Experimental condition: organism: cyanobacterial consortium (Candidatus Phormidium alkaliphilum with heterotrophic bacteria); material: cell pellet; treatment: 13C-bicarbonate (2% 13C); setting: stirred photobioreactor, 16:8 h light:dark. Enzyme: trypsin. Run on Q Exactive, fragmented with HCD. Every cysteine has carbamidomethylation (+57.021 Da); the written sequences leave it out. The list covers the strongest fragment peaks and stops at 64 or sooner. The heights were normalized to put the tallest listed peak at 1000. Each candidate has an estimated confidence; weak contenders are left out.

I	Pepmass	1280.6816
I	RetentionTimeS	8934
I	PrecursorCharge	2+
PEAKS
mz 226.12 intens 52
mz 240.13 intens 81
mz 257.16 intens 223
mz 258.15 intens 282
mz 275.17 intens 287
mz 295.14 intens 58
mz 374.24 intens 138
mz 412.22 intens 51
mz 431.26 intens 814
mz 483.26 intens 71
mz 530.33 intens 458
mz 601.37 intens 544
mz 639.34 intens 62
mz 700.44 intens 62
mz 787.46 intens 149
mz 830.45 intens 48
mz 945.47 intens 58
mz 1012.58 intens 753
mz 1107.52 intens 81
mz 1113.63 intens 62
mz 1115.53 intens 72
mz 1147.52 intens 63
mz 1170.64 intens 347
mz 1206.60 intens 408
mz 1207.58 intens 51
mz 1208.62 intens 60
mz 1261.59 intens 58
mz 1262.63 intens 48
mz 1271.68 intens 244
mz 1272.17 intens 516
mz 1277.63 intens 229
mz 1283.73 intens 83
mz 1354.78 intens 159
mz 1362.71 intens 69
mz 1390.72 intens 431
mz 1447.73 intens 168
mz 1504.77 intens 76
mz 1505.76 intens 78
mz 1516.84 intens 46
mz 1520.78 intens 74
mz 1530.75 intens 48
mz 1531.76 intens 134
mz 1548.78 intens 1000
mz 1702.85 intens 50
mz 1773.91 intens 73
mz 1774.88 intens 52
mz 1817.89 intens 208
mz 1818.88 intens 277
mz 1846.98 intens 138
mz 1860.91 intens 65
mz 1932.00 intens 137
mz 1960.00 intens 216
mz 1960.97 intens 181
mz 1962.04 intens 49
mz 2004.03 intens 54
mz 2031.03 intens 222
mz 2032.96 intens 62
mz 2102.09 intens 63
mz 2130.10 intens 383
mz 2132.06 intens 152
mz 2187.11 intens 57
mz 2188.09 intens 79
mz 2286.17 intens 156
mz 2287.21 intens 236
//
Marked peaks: PGA internal (226.12); y2-H2O (257.16); y2-NH3 (258.15); y2 (275.17); y3 (374.24); PGASV internal (412.22); y4 (431.26); PGASVA internal (483.26); y5 (530.33); y6 (601.37); y7 (700.44); y8 (787.46); y11 (1012.58); b9 (1107.52); y12 (1113.63); y13 (1170.64); b10 (1206.60); prec-H2O²⁺ (1271.68); prec-NH3²⁺ (1272.17); b11 (1277.63); y14 (1283.73); y15 (1354.78); b12 (1390.72); b13 (1447.73); a14 (1520.78); b14-H2O (1530.75); b14-NH3 (1531.76); b14 (1548.78); b16 (1702.85); b17 (1773.91); y19 (1846.98); b18 (1860.91); a19 (1932.00); b19 (1960.00); b20 (2031.03); a21 (2102.09); b21 (2130.10); b22 (2187.11); b23 (2286.17); y23 (2287.21)
Proposed peptides:
* CLNGLRETYVALGTPGASVAVGVQK: 99%
Chemical formula: C111H186N32O35S; Monoisotopic mass: 2559.3479 Da; Precursor error: +0.3 ppm; Explained intensity: 83%; Bond coverage: 16 of 24; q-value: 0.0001